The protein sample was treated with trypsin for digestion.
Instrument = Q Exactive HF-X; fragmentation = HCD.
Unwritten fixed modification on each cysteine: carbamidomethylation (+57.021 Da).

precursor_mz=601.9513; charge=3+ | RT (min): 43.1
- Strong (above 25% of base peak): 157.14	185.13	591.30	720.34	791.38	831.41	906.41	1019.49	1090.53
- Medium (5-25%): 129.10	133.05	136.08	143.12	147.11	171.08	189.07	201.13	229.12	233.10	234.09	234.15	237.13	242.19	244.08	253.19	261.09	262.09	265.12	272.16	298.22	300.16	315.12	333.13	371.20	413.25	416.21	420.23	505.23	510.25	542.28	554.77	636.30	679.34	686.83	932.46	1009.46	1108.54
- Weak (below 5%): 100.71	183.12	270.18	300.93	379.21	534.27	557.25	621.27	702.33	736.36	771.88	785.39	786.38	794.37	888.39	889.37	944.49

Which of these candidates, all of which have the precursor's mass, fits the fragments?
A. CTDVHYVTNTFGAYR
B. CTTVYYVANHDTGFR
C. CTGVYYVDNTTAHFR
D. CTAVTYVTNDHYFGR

(D)

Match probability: 99%
Explained peaks: 133.05 = a1, 136.08 = immonium Y, 234.09 = a2, 244.08 = b2-H2O, 262.09 = b2, 315.12 = b3-H2O, 333.13 = b3, 379.21 = y3, 505.23 = y8++, 542.28 = y4, 554.77 = y9++, 636.30 = y10++, 679.34 = y5, 686.83 = y11++, 736.36 = y12++, 771.88 = y13++, 794.37 = y6, 1009.46 = y8, 1090.53 = y9-H2O, 1108.54 = y9
Apparently also in the isolation window: IALDAEGNWSK, charge 2, m/z 602.31; its peaks: 147.11 = y1, 185.13 = b2, 234.15 = y2, 298.22 = b3, 413.25 = b4, 420.23 = y3, 534.27 = y4, 591.30 = y5, 720.34 = y6, 791.38 = y7, 906.41 = y8, 1019.49 = y9